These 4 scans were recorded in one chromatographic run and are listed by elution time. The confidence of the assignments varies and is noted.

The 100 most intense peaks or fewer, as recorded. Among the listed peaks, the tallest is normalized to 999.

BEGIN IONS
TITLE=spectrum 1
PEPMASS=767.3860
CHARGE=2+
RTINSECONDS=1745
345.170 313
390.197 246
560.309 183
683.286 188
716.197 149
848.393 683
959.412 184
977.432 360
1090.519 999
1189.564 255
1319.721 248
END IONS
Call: VSGTVLEGGC[Propionamide]AVDKQ
Probability: 35%
Runners-up: anything else (confidence 65%)
Identified fragments: 390.197 (y(3)), 848.393 (y(8)), 977.432 (y(9)), 1090.519 (y(10))

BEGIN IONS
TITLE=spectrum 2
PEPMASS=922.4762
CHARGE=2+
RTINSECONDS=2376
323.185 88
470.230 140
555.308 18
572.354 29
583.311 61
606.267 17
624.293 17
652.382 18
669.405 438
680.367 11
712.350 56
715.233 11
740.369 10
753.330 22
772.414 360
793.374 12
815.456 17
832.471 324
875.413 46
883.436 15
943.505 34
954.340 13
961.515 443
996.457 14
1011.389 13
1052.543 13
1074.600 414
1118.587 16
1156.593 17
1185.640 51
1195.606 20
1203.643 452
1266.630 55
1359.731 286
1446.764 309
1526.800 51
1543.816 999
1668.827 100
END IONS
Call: WNPSK[Formyl]EIEYPGQVLR
Probability: 90%
Stretches of unproven order: W1-N2, G11-R15
Identified fragments: 572.354 (y(5)), 669.405 (y(6)), 832.471 (y(7)), 961.515 (y(8)), 1074.600 (y(9)), 1203.643 (y(10)), 1359.731 (y(11)), 680.367 (y(11)^2+), 1446.764 (y(12)), 1543.816 (y(13)), 772.414 (y(13)^2+), 883.436 (b(7)), 652.382 (y(6)-17), 943.505 (y(8)-18), 1185.640 (y(10)-18), 1526.800 (y(13)-17), 753.330 (b(6)-17), 470.230 (int PSK[Formyl]E), 583.311 (int PSK[Formyl]EI), 712.350 (int PSK[Formyl]EIE)

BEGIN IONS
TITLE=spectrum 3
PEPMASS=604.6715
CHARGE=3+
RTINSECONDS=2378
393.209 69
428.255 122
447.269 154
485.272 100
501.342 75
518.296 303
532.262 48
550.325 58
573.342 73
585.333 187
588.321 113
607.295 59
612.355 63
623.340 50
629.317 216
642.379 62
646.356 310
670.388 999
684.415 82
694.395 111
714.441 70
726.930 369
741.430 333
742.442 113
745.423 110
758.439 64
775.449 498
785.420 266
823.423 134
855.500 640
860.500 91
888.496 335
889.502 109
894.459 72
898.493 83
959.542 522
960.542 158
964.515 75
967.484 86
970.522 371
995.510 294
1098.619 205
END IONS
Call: FDPLGLAKDPEQGALLK
Probability: 99%
Stretches of unproven order: F1-D2, G5-L6, E11-Q12, G13-K17
Identified fragments: 501.342 (y(5)), 758.439 (y(7)), 855.500 (y(8)), 428.255 (y(8)^2+), 970.522 (y(9)), 1098.619 (y(10)), 585.333 (y(11)^2+), 670.388 (y(13)^2+), 726.930 (y(14)^2+), 775.449 (y(15)^2+)

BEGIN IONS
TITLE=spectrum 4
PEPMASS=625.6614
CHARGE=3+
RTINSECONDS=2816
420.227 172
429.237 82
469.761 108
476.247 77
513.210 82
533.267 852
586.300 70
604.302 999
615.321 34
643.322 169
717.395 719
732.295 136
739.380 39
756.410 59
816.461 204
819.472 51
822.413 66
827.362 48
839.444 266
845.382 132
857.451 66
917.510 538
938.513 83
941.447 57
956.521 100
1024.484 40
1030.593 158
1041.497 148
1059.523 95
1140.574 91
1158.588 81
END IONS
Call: SDPFGNNLLTVIAGTAER
Probability: 90%
Stretches of unproven order: S1-N7, T15-R18
Identified fragments: 476.247 (y(4)), 533.267 (y(5)), 604.302 (y(6)), 717.395 (y(7)), 816.461 (y(8)), 917.510 (y(9)), 1030.593 (y(10)), 732.295 (b(7)), 845.382 (b(8)), 1059.523 (b(10)), 1158.588 (b(11)), 586.300 (y(6)-18), 827.362 (b(8)-18), 941.447 (b(9)-17), 1041.497 (b(10)-18), 1140.574 (b(11)-18), 643.322 (int PFGNNL)

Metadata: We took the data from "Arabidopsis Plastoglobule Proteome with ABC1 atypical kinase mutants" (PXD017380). In terms of species, the sample is from Arabidopsis thaliana. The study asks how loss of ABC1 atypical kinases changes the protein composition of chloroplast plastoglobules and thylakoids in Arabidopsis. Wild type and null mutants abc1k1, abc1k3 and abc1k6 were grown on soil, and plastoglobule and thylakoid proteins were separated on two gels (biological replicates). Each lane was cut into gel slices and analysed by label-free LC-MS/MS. Experimental condition: strain: Col-0; time: 2.5 weeks growth; medium: soil, 16 hour photoperiod. The peptides come from proteins digested with trypsin. These spectra were measured on Q Exactive.